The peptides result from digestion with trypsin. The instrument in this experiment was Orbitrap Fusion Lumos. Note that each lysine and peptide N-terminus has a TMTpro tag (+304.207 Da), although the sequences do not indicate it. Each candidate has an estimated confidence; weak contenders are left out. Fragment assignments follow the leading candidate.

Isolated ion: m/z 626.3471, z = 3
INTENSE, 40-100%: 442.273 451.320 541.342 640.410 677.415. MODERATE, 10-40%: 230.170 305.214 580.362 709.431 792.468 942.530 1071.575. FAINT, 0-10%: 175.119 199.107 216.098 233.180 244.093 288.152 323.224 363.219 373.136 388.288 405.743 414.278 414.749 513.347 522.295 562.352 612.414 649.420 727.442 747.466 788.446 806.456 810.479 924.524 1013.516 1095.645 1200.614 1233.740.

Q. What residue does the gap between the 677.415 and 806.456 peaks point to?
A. The spacing of 129.041 matches glutamate (E), whose residue mass is 129.043.

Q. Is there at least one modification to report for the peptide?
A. No.

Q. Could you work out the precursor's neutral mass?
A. A neutral mass of 1876.019 Da follows from (m/z − 1.00728) × 3.

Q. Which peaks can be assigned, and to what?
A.
TN internal: 216.098
NE internal: 244.093
intact tag: 305.214
NEE internal: 373.136
b(5)-18^2: 405.743
a(1): 414.278
b(5)^2: 414.749
b(1): 442.273
y(1): 451.320
a(2): 513.347
b(2): 541.342
y(2)-18: 562.352
y(2): 580.362
a(3): 612.414
b(3): 640.410
y(3): 677.415
b(4)-18: 709.431
b(4): 727.442
y(4)-18: 788.446
y(4): 806.456
b(5)-18: 810.479
b(6)-18: 924.524
b(6): 942.530
b(7): 1071.575
b(8): 1200.614

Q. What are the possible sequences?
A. HVVSTNEEPEK, probability 0.99

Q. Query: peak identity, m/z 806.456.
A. The peak at m/z 806.456 is assigned to y(4), which represents the last 4 residues (EPEK), charge 1+.

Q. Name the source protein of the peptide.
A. Tubulointerstitial nephritis antigen-like (Tinag, Q9WUR0), residues 393 to 403.